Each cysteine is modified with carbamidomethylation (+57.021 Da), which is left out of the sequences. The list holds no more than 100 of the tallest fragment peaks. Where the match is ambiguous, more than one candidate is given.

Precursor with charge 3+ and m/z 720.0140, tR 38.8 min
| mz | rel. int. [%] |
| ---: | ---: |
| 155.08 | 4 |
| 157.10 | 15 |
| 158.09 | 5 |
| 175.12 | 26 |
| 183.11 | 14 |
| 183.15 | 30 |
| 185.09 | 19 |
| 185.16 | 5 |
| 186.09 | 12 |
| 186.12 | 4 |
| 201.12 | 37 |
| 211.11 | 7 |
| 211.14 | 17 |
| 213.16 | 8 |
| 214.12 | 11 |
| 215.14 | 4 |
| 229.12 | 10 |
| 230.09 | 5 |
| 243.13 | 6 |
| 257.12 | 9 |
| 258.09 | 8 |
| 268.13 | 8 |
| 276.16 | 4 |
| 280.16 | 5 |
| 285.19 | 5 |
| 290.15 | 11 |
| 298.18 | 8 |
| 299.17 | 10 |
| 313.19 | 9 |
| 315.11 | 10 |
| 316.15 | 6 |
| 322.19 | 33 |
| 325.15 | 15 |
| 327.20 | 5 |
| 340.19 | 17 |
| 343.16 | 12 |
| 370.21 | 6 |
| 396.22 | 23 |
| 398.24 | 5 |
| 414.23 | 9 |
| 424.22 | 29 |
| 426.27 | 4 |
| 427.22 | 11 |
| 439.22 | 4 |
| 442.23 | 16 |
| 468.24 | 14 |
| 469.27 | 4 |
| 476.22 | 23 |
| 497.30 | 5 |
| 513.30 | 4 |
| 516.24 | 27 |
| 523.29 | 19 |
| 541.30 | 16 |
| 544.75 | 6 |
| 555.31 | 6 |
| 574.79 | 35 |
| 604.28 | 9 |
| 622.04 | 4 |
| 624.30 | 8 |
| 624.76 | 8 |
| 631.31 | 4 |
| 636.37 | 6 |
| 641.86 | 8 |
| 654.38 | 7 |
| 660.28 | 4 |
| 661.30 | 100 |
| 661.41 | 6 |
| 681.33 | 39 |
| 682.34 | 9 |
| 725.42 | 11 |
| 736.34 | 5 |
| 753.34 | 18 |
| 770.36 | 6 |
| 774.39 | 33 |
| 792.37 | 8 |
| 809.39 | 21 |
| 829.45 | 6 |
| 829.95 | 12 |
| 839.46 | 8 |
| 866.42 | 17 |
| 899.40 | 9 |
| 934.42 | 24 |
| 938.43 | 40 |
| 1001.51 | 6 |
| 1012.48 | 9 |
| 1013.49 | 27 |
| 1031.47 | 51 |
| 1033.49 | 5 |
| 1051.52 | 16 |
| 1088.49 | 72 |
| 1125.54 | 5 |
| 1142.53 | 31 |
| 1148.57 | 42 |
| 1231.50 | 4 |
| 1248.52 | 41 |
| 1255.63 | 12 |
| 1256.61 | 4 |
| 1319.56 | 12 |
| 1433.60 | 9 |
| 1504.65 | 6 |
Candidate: EVGGVVLANACGPCIGQWDR
Confidence: confident, 99%
Also possible: none
Chemical formula: C91H144N28O29S2
Calculated monoisotopic mass: 2157.0095 Da
Mass error: +4.9 ppm
Intensity explained: 55%
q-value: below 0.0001
Precursor neutral mass: 2157.020 Da
Order not shown by the fragments: E1-V2
Peak assignments:
| m/z | ion |
|---|---|
| 661.30 | y5 |
| 1088.49 | y9 |
| 1031.47 | y8 |
| 1248.52 | y10 |
| 201.12 | a2 |
| 774.39 | y6 |
| 424.22 | b5-H2O |
| 516.24 | y8++ |
| 175.12 | y1 |
| 934.42 | y7 |
| 476.22 | y3 |
| 523.29 | b6-H2O |
| 541.30 | b6 |
| 442.23 | b5 |
| 325.15 | b4-H2O |
| 157.10 | internal VG |
| 1319.56 | y11 |
| 186.09 | internal AN |
| 343.16 | b4 |
| 214.12 | internal VGG |
| 290.15 | y2 |
| 725.42 | b8 |
| 229.12 | b2 |
| 315.11 | internal CGP |
| 299.17 | internal LAN |
| 313.19 | internal VGGV |
| 257.12 | internal ANA |
| 604.28 | y4 |
| 414.23 | a5 |
| 1433.60 | y12 |
| 258.09 | internal PC |
| 268.13 | b3-H2O |
| 624.76 | y10++ |
| 213.16 | internal VL |
| 839.46 | b9 |
| 654.38 | b7 |
| 211.11 | b2-H2O |
| 544.75 | y9++ |
| 636.37 | b7-H2O |
| 1504.65 | y13 |
| 370.21 | internal LANA |
| 158.09 | y1-NH3 |
| 398.24 | internal VLAN |
| 185.16 | internal VL-CO |
| 230.09 | internal PC-CO |
| 1231.50 | y10-NH3 |
| 660.28 | y11++ |
| 155.08 | internal GP |
| 513.30 | a6 |

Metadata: Sampled organism(s): Canis lupus lupus. The study tests whether an injectable silk fibroin hydrogel containing magnetic nanohydroxyapatite and/or osteogenic growth peptide promotes osteogenic differentiation of canine periodontal ligament stem cells. Proteomics of cells cultured with the different hydrogel formulations was used to identify the signalling pathways involved. The sample: material: periodontal ligament stem cells. Cleavage enzyme: trypsin. Which instrument? Q Exactive.